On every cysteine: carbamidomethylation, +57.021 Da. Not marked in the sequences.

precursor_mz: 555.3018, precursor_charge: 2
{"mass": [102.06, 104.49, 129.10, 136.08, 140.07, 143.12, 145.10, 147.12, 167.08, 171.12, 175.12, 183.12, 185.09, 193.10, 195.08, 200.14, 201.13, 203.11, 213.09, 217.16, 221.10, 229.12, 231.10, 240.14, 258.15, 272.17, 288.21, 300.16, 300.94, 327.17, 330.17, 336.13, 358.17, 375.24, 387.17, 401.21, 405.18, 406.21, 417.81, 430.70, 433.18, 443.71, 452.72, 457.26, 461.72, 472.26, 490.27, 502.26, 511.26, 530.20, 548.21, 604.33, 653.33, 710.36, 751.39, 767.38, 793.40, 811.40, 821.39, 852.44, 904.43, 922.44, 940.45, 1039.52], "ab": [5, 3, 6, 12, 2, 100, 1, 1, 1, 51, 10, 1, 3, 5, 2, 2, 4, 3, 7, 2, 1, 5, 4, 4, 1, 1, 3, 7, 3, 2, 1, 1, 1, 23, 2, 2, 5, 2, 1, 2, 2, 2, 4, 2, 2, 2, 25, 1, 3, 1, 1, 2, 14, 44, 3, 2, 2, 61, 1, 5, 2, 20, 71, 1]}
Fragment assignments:
m/z 175.12: y1+ +R
m/z 272.17: y2+ +P
m/z 457.26: y4+ +GQ
m/z 604.33: y5+ +F
m/z 751.39: y6+ +F
m/z 852.44: y7+ +T
m/z 258.15: b2+ +EK
m/z 653.33: b5+ +TFF
m/z 327.17: b5++
m/z 710.36: b6+ +G
m/z 240.14: b2-H2O+
m/z 821.39: b7-NH3+
m/z 102.06: a1+
Shortlist:
#1 EKTFFGQPR (prob. 90%)
Modified residues: none; Chemical formula: C51H76N14O14; Error: +20.3 ppm; Intensity explained: 17%; Cleavages seen: 7 of 8; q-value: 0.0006; Neutral mass: 1108.589 Da; Order not shown by the fragments: E1-K2
Likely co-fragmented peptide: AVETGYDSIR (2+), giving b2+ 171.12, y2+ 288.21, b3+ 300.16, y3+ 375.24, b4+ 401.21, y4+ 490.27, y7+ 811.40, y8+ 940.45, y9+ 1039.52

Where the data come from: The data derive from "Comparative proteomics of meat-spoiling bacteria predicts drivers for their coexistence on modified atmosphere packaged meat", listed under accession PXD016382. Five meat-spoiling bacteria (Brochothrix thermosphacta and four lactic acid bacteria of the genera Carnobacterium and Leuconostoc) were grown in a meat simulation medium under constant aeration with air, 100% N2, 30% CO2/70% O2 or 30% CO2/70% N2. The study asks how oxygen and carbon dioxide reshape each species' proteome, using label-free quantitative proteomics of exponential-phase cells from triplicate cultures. Experimental condition: material: bacterial cells; medium: meat simulation medium; time: exponential growth phase. Proteolytic enzyme: trypsin. Instrument and fragmentation method: Q Exactive HF-X, HCD.